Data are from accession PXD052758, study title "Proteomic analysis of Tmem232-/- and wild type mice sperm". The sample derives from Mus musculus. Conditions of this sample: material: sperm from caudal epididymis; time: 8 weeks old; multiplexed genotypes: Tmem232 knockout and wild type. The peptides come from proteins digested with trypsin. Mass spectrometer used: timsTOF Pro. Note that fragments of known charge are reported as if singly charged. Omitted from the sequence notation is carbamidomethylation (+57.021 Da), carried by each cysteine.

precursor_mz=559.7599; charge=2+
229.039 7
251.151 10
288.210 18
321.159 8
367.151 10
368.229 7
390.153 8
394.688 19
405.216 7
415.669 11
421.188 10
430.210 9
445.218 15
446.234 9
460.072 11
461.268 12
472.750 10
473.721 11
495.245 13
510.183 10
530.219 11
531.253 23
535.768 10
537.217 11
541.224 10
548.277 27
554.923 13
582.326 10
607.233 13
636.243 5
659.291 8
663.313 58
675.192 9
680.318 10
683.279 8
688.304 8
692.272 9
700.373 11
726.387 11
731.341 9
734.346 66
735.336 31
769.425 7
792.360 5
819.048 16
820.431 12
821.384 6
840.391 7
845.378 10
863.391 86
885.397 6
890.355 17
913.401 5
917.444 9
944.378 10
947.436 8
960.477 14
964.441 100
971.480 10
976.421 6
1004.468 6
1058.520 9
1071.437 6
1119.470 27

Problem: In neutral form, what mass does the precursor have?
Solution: First m/z − 1.00728, then × 2: 1117.505 Da.

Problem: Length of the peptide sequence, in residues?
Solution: Residue count: 10.

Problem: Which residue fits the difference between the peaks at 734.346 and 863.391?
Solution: The difference is 129.045, which corresponds to glutamate (E), residue mass 129.043.

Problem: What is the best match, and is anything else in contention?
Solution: GPTEADELMR 0.99

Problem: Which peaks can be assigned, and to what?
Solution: 473.721 y8-18^2; 531.253 y9^2; 548.277 y4; 663.313 y5; 734.346 y6; 845.378 y7-18; 863.391 y7; 964.441 y8

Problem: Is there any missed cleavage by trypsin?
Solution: Missed cleavages: none.

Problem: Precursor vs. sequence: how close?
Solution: m/z calculated: 559.7610. Resulting error: -1.9 ppm.

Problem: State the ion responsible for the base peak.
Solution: m/z 964.441 is identified as y8, representing the last 8 residues (TEADELMR), charge 1+.